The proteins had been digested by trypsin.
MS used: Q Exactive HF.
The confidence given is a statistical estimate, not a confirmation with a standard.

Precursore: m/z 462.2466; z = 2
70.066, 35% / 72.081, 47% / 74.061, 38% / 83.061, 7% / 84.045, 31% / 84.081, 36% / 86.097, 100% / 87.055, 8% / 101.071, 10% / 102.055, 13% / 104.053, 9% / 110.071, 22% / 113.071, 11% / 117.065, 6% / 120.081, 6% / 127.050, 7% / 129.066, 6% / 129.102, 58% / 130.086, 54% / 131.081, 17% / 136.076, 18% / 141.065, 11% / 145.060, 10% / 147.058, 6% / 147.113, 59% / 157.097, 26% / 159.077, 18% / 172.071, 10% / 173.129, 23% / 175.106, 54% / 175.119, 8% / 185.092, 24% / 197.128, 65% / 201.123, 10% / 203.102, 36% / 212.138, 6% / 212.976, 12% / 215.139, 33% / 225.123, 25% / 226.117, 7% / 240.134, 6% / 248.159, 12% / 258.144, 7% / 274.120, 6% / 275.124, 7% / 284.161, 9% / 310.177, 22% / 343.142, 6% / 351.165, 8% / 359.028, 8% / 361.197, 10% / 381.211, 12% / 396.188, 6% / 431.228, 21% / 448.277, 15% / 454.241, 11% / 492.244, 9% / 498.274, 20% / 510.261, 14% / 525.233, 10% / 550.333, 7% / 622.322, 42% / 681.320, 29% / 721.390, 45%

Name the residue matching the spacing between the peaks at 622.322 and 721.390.
Here the gap is 99.068, a match for valine (V) with its residue mass of 99.068.

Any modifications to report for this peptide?
Yes, it has propionamide on C4.

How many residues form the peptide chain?
Number of residues: 8.

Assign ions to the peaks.
72.081 -> V immonium, 74.061 -> a1, 84.081 -> K-NH3 immonium, 86.097 -> L/I immonium, 129.102 -> y1-H2O, 130.086 -> y1-NH3, 147.113 -> y1, 173.129 -> int(TV-CO), 175.106 -> a2, 185.092 -> b2-H2O, 197.128 -> int(IT-H2O), 201.123 -> int(TV), 203.102 -> b2, 215.139 -> int(IT), 248.159 -> y2, 274.120 -> int(VC[+71.0371]), 284.161 -> b3-H2O, 361.197 -> y6(2+), 448.277 -> y4, 622.322 -> y5, 721.390 -> y6

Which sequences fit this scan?
1) TTVC[+71.0371]SITK 99%

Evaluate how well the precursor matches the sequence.
Error in ppm: -0.8 (calculated m/z 462.2470).

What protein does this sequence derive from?
Flavin-containing monooxygenase (FMO4, G5E5J8), residues 108 to 115.

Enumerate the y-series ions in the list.
y1, y2, y4, y5 and y6.